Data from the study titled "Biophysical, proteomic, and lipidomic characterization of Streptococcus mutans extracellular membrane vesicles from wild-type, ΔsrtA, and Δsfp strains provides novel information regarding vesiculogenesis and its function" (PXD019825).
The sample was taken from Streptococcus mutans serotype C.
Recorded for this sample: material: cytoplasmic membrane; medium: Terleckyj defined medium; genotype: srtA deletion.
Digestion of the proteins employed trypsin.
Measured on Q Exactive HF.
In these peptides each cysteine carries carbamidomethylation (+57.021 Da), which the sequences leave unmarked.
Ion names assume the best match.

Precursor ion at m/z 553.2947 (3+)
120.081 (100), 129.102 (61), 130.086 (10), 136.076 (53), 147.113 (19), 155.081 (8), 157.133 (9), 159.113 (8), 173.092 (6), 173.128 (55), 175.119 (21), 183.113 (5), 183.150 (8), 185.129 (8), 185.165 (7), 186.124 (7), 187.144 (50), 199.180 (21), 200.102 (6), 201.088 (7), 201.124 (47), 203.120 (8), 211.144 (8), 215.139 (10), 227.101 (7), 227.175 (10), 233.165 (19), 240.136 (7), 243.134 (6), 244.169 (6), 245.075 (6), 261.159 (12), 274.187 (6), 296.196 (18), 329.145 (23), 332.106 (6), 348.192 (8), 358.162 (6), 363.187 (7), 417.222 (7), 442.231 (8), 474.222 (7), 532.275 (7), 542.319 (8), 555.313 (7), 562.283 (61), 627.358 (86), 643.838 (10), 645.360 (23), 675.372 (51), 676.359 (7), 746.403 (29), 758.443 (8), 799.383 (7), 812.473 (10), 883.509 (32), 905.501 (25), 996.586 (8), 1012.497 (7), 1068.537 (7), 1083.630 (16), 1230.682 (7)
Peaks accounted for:
| m/z | ion |
|---|---|
| 147.11 | y1 +K |
| 363.19 | y3 +SE |
| 562.28 | y5 +AQ |
| 675.37 | y6 +I |
| 746.40 | y7 +A |
| 201.09 | b2 +AE |
| 329.15 | b3 +Q |
| 442.23 | b4 +L |
| 555.31 | b5 +L |
| 799.38 | b7 +ED |
| 129.10 | y1-H2O |
| 130.09 | y1-NH3 |
| 474.22 | y4-NH3 |
| 173.09 | a2 |
| 358.16 | internal-LED |
Call: AEQLLEDLAIAQSEK (99%)
Modified residues: none
Molecular formula: C71H120N18O27
Calculated monoisotopic mass: 1656.8570 Da
Intensity explained: 27%
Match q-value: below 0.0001
Taxon: Streptococcus mutans
Observed mass: 1656.862 Da
Residues whose order the peaks leave open: A1-E2, E6-D7, A11-Q12, S13-E14